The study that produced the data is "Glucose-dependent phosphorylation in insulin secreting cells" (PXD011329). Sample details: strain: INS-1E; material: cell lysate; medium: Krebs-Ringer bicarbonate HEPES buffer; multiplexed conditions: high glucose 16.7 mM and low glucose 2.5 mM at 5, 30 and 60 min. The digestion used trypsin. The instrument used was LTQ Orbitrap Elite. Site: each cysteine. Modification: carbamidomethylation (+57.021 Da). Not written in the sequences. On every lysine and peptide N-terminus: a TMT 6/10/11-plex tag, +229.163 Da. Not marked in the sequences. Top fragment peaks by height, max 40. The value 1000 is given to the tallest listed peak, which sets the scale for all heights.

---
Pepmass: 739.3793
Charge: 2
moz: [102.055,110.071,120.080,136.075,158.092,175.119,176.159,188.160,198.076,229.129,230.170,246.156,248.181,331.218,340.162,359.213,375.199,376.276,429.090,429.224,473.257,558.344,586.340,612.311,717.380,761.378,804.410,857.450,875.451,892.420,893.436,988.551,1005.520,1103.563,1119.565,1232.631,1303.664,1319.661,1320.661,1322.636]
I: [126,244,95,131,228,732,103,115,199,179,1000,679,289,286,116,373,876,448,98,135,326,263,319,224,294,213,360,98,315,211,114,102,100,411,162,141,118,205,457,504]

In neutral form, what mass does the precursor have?
Applying (m/z − 1.00728) × 2 yields 1476.744 Da.

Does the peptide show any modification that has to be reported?
Modifications to report: none.

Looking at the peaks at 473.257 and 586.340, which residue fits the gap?
The distance between the peaks is 113.083, which fits the residue mass of leucine or isoleucine (L/I), 113.084.

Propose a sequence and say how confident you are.
ENLMSALDEAR
Posterior probability: 0.99

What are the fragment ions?
102.06 is immonium E; 158.09 is y1-NH3; 175.12 is y1; 229.13 is y2-NH3; 230.17 is tag ion; 246.16 is y2; 331.22 is a1; 359.21 is b1; 375.20 is y3; 473.26 is b2; 558.34 is a3; 586.34 is b3; 717.38 is b4; 761.38 is y7; 804.41 is b5; 875.45 is b6; 892.42 is y8; 1103.56 is b8

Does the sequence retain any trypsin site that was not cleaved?
Zero.

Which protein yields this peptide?
Trifunctional purine biosynthetic protein adenosine-3 (Gart, A6JLG8), residues 394 to 404.

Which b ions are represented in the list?
b1, b2, b3, b4, b5, b6 and b8.